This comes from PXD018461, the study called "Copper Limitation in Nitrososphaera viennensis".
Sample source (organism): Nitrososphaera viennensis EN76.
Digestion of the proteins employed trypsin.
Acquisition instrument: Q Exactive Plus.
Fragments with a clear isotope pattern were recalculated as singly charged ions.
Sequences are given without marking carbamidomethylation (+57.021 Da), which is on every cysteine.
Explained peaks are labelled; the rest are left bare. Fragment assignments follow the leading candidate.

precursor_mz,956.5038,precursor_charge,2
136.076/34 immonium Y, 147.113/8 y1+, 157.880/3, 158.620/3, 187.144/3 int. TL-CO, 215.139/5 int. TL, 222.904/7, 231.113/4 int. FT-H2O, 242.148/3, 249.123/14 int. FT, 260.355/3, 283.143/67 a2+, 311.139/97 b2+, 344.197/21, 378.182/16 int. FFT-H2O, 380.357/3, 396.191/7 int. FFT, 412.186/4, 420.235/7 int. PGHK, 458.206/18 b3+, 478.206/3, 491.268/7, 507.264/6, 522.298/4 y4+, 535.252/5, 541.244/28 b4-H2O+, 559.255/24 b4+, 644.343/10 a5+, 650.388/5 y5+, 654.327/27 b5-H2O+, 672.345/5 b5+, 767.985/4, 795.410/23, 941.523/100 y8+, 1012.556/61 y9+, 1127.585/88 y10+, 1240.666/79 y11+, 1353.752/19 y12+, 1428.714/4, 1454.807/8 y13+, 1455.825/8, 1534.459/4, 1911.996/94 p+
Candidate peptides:
#1 YFFTLIDAPGHKDFIK	0.99
Modifications: none
Chemical formula: C94H134N20O23
Bond coverage: 10 of 15
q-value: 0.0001
Organism: Nitrososphaera viennensis
Observed mass: 1910.993 Da
Order not fixed by the main ion series: Y1-F2, P9-H11, D13-I15